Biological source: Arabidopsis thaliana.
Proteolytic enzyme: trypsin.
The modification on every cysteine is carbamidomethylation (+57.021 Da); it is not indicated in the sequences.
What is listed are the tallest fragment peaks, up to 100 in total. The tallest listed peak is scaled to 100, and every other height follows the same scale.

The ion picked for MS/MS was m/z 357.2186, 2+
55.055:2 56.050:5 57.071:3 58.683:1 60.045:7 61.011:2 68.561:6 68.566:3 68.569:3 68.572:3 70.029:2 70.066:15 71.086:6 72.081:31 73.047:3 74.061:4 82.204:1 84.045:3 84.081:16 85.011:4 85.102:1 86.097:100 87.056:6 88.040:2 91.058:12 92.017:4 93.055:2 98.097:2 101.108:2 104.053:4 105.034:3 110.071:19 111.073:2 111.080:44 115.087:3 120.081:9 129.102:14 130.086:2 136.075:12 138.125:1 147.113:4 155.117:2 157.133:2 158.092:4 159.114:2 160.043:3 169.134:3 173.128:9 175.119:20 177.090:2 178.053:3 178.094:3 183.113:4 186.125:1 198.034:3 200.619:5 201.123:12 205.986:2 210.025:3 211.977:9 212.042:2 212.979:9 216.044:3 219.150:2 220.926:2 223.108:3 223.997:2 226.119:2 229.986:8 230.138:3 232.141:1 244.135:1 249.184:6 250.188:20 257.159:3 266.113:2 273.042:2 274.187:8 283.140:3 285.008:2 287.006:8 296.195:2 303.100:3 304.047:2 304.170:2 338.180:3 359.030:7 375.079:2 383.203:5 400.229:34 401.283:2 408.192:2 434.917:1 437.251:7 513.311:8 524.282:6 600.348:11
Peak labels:
| m/z | ion |
|---|---|
| 175.12 | y1 +R |
| 232.14 | y2 +G |
| 400.23 | y4 +AP |
| 200.62 | y4^2 |
| 513.31 | y5 +I |
| 257.16 | y5^2 |
| 201.12 | b2 +SL |
| 158.09 | y1-NH3 |
| 383.20 | y4-NH3 |
| 183.11 | b2-H2O |
| 296.20 | b3-H2O |
| 60.05 | a1 |
| 173.13 | a2 |
| 226.12 | int(APG) |
| 70.07 | imm. P |
| 86.10 | imm. L/I |
Best hit: SLIAPGR, more likely than not, 80%
Observed mass: 712.423 Da